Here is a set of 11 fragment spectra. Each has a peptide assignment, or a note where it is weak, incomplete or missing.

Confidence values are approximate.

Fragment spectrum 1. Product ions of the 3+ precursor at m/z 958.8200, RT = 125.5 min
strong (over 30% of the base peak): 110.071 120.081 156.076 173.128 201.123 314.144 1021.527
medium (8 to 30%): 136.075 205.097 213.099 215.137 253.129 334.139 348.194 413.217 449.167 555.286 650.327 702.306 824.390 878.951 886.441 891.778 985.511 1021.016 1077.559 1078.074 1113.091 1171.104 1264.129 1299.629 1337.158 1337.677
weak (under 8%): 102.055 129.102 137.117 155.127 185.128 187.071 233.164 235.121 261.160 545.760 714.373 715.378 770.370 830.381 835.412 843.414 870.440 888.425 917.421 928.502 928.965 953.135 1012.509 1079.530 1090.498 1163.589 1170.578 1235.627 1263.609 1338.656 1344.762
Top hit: SIFGEDALANVSIEKPIHQGPDAAVTGH selected as M+1
Match probability: 0.70
Runners-up: SIFGEDALAN(deam)VSIEKPIHQGPDAAVTGH, probability 0.20
Annotation (best match): 156.076 (y1) | 213.099 (y2) | 314.144 (y3) | 413.217 (y4) | 555.286 (y6) | 824.390 (y9) | 1299.629 (y13) | 650.327 (y13²⁺) | 714.373 (y14²⁺) | 878.951 (y17²⁺) | 928.502 (y18²⁺) | 985.511 (y19²⁺) | 1021.016 (y20²⁺) | 1077.559 (y21²⁺) | 1113.091 (y22²⁺) | 1170.578 (y23²⁺) | 1263.609 (y25²⁺) | 1337.158 (y26²⁺) | 891.778 (y26³⁺) | 201.123 (b2) | 348.194 (b3) | 770.370 (y15-NH3²⁺) | 870.440 (y17-NH3²⁺) | 1012.509 (y20-NH3²⁺) | 702.306 (b7-H2O) | 886.441 (b9-H2O) | 173.128 (a2) | 185.128 (internal AL) | 187.071 (internal GE) | 205.097 (internal FG) | 233.164 (internal IF-CO) | 261.160 (internal IF) | 334.139 (internal FGE) | 449.167 (internal FGED) | 102.055 (imm(E)) | 110.071 (imm(H)) | 120.081 (imm(F)) | 1021.527 (y20²⁺+i)

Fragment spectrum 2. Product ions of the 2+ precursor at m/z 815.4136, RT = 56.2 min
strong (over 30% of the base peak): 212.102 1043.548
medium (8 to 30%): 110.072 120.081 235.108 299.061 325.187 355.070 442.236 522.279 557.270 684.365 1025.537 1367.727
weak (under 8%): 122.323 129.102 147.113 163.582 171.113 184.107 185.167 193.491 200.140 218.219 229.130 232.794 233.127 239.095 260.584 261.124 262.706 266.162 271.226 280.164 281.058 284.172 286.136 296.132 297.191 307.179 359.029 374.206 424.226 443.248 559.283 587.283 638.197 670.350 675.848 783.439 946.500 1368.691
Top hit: DFPNLPYLIDGTHK
Match probability: 0.99
Annotation: 147.113 (y1) | 284.172 (y2) | 442.236 (y4) | 557.270 (y5) | 670.350 (y6) | 783.439 (y7) | 946.500 (y8) | 1043.548 (y9) | 522.279 (y9²⁺) | 1367.727 (y12) | 684.365 (y12²⁺) | 587.283 (b5) | 129.102 (y1-H2O) | 266.162 (y2-H2O) | 424.226 (y4-H2O) | 1025.537 (y9-H2O) | 675.848 (y12-NH3²⁺) | 235.108 (a2) | 184.107 (internal PN-CO) | 212.102 (internal PN) | 233.127 (internal PY-CO) | 261.124 (internal PY) | 325.187 (internal PNL) | 374.206 (internal LPY) | 110.072 (imm(H)) | 120.081 (imm(F))

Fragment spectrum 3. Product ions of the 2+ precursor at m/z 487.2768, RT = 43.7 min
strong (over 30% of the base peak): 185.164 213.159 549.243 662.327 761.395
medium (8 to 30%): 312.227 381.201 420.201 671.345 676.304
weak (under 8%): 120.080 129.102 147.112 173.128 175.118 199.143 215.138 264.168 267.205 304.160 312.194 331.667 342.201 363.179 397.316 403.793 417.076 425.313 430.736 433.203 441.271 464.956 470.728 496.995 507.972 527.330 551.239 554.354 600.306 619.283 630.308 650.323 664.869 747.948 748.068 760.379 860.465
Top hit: LVVIEGMGR
Match probability: 0.99
Annotation: 175.118 (y1) | 363.179 (y3) | 420.201 (y4) | 549.243 (y5) | 662.327 (y6) | 331.667 (y6²⁺) | 761.395 (y7) | 381.201 (y7²⁺) | 860.465 (y8) | 430.736 (y8²⁺) | 213.159 (b2) | 312.227 (b3) | 425.313 (b4) | 554.354 (b5) | 185.164 (a2) | 397.316 (a4) | 199.143 (internal VV) | 342.201 (internal VIE) | 441.271 (internal VVIE)

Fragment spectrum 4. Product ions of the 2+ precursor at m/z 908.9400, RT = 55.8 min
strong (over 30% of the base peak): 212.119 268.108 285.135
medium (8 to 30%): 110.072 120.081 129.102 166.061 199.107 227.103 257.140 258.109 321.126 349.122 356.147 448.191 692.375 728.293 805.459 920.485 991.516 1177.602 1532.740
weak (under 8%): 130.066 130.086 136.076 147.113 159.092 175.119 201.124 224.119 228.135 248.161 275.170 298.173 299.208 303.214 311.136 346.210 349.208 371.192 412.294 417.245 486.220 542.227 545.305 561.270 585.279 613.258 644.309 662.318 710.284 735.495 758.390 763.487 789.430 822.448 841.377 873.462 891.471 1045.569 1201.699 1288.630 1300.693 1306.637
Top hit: FHPEEWADLFQAAGAK
Match probability: 0.99
Annotation: 147.113 (y1) | 275.170 (y3) | 346.210 (y4) | 417.245 (y5) | 545.305 (y6) | 692.375 (y7) | 805.459 (y8) | 920.485 (y9) | 991.516 (y10) | 1177.602 (y11) | 1306.637 (y12) | 1532.740 (y14) | 285.135 (b2) | 129.102 (y1-H2O) | 130.086 (y1-NH3) | 201.124 (y2-NH3) | 1288.630 (y12-H2O) | 257.140 (a2) | 199.107 (internal PE-CO) | 227.103 (internal PE) | 356.147 (internal PEE) | 542.227 (internal PEEW) | 613.258 (internal PEEWA) | 728.293 (internal PEEWAD) | 110.072 (imm(H)) | 120.081 (imm(F)) | 159.092 (imm(W))

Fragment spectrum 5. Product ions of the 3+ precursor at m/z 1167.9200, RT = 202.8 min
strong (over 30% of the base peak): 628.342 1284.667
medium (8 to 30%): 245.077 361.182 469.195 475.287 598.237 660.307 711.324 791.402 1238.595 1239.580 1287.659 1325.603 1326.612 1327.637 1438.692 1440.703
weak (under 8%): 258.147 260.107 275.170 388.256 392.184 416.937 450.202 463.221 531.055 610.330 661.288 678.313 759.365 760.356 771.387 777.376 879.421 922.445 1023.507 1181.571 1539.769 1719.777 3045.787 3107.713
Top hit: IMKC(cam)DIDIRKDLYANNVLSGGTTMYPGIADR selected as M+1
Match probability: 0.90
Annotation: 361.182 (y3) | 628.342 (y6) | 791.402 (y7) | 922.445 (y8) | 1023.507 (y9) | 1181.571 (y11) | 1238.595 (y12) | 1325.603 (y13) | 1438.692 (y14) | 610.330 (y6-H2O) | 258.147 (internal LSG) | 392.184 (internal DLY) | 463.221 (internal DLYA) | 1326.612 (y13+i)

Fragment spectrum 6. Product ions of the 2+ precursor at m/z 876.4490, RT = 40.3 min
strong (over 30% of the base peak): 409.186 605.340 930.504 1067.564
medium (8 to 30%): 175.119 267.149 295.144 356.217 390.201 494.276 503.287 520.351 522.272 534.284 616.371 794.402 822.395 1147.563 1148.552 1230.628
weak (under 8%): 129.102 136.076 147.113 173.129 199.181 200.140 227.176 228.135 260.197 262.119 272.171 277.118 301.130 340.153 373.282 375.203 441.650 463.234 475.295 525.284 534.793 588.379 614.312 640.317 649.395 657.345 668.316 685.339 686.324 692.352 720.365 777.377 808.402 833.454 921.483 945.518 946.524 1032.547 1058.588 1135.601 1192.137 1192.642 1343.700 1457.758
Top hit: FFNIYHPLDPVAYR
Match probability: 0.99
Annotation: 175.119 (y1) | 605.340 (y5) | 720.365 (y6) | 833.454 (y7) | 930.504 (y8) | 1067.564 (y9) | 534.284 (y9²⁺) | 1230.628 (y10) | 1457.758 (y12) | 295.144 (b2) | 409.186 (b3) | 522.272 (b4) | 685.339 (b5) | 822.395 (b6) | 1147.563 (b9) | 525.284 (y9-H2O²⁺) | 794.402 (y13-NH3²⁺) | 668.316 (b5-NH3) | 267.149 (a2) | 494.276 (a4) | 657.345 (a5) | 200.140 (internal NI-CO) | 228.135 (internal NI) | 262.119 (internal FN) | 301.130 (internal YH) | 375.203 (internal FNI) | 136.076 (imm(Y))

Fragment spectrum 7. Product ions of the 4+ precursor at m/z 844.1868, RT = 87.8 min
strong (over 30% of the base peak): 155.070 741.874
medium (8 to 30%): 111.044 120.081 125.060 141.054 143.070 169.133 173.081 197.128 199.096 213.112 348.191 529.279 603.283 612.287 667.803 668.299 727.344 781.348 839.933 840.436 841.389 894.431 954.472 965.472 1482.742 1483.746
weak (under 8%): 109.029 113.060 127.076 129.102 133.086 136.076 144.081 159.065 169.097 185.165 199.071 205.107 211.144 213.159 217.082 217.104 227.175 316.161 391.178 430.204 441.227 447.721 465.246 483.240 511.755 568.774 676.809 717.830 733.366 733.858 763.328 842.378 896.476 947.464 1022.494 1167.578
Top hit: (carb)-YRHIADLAGNSEVILPVPAFNVINGGSHAGNK
Match probability: 0.90
Annotation: 205.107 (y6³⁺) | 727.344 (y8) | 841.389 (y9) | 954.472 (y10) | 1167.578 (y12) | 1482.742 (y15) | 741.874 (y15²⁺) | 839.933 (y17²⁺) | 896.476 (y18²⁺) | 129.102 (y1-H2O) | 733.366 (y15-NH3²⁺) | 511.755 (b9-H2O²⁺) | 430.204 (internal PAFN) | 529.279 (internal PAFNV) | 120.081 (imm(F)) | 136.076 (imm(Y)) | 840.436 (y17²⁺+i) | 1483.746 (y15+i)

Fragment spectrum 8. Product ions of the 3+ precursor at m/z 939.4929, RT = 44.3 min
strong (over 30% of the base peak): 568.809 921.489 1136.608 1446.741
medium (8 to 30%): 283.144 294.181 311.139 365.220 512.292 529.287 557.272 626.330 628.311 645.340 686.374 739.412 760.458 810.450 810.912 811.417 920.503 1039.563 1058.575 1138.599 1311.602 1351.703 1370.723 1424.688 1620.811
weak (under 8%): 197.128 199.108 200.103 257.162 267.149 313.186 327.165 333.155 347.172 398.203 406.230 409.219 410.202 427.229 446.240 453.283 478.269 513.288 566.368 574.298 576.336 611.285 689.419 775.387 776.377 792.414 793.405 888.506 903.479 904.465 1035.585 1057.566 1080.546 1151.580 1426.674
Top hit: (carb)-FWRGNLANVIRYFPTQALNFAFK
Match probability: 0.90
Annotation: 294.181 (y2) | 365.220 (y3) | 512.292 (y4) | 626.330 (y5) | 739.412 (y6) | 810.450 (y7) | 1039.563 (y9) | 1136.608 (y10) | 568.809 (y10²⁺) | 1446.741 (y12) | 921.489 (y8-NH3) | 793.405 (y13-NH3²⁺) | 199.108 (internal PT) | 200.103 (internal QA) | 283.144 (internal YF-CO) | 311.139 (internal YF) | 313.186 (internal QAL) | 327.165 (internal PTQ) | 333.155 (internal NFA) | 398.203 (internal PTQA) | 427.229 (internal QALN) | 446.240 (internal ALNF)

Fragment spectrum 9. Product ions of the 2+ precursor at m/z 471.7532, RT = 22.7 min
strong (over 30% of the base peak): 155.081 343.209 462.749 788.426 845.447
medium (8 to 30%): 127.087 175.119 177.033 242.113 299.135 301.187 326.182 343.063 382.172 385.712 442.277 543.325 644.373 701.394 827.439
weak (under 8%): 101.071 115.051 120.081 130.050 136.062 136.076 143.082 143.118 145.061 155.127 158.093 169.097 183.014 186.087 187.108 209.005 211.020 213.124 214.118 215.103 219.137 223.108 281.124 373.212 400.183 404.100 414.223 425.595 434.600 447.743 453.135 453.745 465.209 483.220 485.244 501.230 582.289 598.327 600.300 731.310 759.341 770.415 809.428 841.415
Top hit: PGSGTTVPAR
Match probability: 0.99
Annotation: 175.119 (y1) | 343.209 (y3) | 442.277 (y4) | 543.325 (y5) | 644.373 (y6) | 701.394 (y7) | 788.426 (y8) | 845.447 (y9) | 155.081 (b2) | 242.113 (b3) | 299.135 (b4) | 400.183 (b5) | 501.230 (b6) | 600.300 (b7) | 158.093 (y1-NH3) | 326.182 (y3-NH3) | 770.415 (y8-H2O) | 385.712 (y8-H2O²⁺) | 827.439 (y9-H2O) | 414.223 (y9-H2O²⁺) | 281.124 (b4-H2O) | 382.172 (b5-H2O) | 483.220 (b6-H2O) | 582.289 (b7-H2O) | 127.087 (a2) | 214.118 (a3) | 462.749 (parent-H2O²⁺) | 145.061 (internal GS) | 169.097 (internal PA)

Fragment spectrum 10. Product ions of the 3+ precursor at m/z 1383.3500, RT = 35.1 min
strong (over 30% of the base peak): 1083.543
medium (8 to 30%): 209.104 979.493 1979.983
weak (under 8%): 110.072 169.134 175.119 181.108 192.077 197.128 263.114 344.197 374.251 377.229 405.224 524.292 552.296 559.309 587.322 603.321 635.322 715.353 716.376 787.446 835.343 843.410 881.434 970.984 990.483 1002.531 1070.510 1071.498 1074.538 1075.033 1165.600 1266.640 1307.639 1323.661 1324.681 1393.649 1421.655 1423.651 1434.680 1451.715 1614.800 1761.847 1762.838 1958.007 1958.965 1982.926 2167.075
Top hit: VGDIVSFMHSFEEKYGRAHPVFYQGTYSQALNDAKR
Match probability: 0.90
Annotation: 175.119 (y1) | 374.251 (y3) | 603.321 (y5) | 787.446 (y7) | 1002.531 (y9) | 1165.600 (y10) | 1266.640 (y11) | 1323.661 (y12) | 1451.715 (y13) | 1614.800 (y14) | 1761.847 (y15) | 881.434 (y15²⁺) | 1958.007 (y17) | 979.493 (y17²⁺) | 1083.543 (y19²⁺) | 1982.926 (b17) | 1434.680 (y13-NH3) | 970.984 (y17-NH3²⁺) | 1074.538 (y19-H2O²⁺) | 1075.033 (y19-NH3²⁺) | 169.134 (internal PV-CO) | 181.108 (internal AH-CO) | 197.128 (internal PV) | 209.104 (internal AH) | 344.197 (internal PVF) | 405.224 (internal AHPV) | 635.322 (internal PVFYQ) | 110.072 (imm(H)) | 1762.838 (y15+i)

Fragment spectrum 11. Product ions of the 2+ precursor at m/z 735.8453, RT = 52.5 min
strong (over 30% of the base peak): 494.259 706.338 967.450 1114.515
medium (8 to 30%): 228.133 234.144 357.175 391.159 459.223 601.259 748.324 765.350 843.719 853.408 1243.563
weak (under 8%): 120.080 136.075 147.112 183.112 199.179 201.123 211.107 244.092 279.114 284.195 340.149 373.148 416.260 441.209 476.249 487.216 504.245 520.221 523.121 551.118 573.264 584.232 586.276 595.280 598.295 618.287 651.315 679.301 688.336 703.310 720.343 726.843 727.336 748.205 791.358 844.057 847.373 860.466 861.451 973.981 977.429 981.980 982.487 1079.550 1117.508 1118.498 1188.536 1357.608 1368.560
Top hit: LNEFNFPDPYSK
Match probability: 0.99
Annotation: 147.112 (y1) | 234.144 (y2) | 494.259 (y4) | 706.338 (y6) | 853.408 (y7) | 967.450 (y8) | 1114.515 (y9) | 1243.563 (y10) | 1357.608 (y11) | 679.301 (y11²⁺) | 228.133 (b2) | 357.175 (b3) | 504.245 (b4) | 618.287 (b5) | 765.350 (b6) | 977.429 (b8) | 476.249 (y4-H2O) | 211.107 (b2-NH3) | 340.149 (b3-NH3) | 487.216 (b4-NH3) | 601.259 (b5-NH3) | 748.324 (b6-NH3) | 726.843 (parent-H2O²⁺) | 727.336 (parent-NH3²⁺) | 244.092 (internal NE) | 373.148 (internal NEF-H2O) | 391.159 (internal NEF) | 120.080 (imm(F)) | 136.075 (imm(Y))

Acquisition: Organism of origin: Homo sapiens. The fragmentation method was HCD.